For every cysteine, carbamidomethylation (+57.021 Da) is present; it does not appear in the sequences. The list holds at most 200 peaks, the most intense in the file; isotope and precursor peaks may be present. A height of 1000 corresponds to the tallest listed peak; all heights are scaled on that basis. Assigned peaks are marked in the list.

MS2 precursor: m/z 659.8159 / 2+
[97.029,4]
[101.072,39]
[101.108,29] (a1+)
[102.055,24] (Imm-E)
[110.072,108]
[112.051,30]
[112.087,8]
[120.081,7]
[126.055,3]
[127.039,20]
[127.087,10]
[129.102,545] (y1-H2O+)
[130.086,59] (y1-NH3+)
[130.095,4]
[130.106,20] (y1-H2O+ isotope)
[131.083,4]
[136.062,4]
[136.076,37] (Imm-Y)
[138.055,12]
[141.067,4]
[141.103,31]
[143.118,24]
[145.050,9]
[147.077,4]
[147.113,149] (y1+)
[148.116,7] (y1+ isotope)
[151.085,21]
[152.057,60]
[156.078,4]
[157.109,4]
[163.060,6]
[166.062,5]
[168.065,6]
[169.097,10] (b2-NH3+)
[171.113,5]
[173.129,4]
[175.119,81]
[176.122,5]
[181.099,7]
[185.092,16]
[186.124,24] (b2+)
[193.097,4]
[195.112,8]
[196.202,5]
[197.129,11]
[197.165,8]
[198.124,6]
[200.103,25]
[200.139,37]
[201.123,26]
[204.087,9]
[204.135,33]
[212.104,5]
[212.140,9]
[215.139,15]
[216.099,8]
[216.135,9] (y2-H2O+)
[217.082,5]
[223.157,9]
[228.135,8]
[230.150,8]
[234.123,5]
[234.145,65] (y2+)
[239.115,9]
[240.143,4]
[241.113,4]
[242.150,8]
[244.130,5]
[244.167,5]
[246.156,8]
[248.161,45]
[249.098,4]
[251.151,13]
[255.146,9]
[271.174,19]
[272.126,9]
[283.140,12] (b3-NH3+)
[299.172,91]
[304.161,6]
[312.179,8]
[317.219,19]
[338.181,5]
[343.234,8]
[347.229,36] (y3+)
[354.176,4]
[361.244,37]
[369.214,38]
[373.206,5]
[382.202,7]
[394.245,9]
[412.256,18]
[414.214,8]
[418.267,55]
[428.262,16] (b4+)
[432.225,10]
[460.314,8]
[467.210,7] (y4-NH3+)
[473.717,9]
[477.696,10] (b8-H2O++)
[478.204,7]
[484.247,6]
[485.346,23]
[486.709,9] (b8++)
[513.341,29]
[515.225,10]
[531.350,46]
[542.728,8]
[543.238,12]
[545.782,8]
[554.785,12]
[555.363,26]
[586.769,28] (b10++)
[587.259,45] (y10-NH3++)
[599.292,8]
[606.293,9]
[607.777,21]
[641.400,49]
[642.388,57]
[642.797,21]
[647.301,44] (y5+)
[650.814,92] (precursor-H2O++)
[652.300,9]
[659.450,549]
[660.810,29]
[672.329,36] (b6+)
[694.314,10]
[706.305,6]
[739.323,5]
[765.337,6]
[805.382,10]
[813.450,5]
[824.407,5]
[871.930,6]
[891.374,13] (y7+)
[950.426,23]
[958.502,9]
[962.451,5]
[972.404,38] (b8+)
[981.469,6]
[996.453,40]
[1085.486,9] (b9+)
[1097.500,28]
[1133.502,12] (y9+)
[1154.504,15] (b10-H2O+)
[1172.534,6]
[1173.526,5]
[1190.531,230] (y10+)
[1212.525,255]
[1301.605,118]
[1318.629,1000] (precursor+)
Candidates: {"KGNKEDYDLSK and a sodium ion in place of a proton (+21.982 Da), position not fixed by the fragments": "very likely, 90%"}
Source protein: Secretogranin-3 (Scg3, P47867); Location: 428-438; Organism: Mus musculus; Neutral mass: 1317.617 Da

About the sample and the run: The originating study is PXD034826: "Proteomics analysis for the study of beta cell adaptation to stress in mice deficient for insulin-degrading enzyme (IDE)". Material from Mus musculus was analysed. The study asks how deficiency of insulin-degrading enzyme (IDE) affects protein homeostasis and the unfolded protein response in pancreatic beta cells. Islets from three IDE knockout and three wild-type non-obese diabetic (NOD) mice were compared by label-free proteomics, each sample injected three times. Conditions of this sample: strain: NOD; material: pancreatic islets. Peptides were produced with trypsin as the protease. What were the spectra measured on? timsTOF. Charge deconvolution was applied to those fragments whose charge was readable.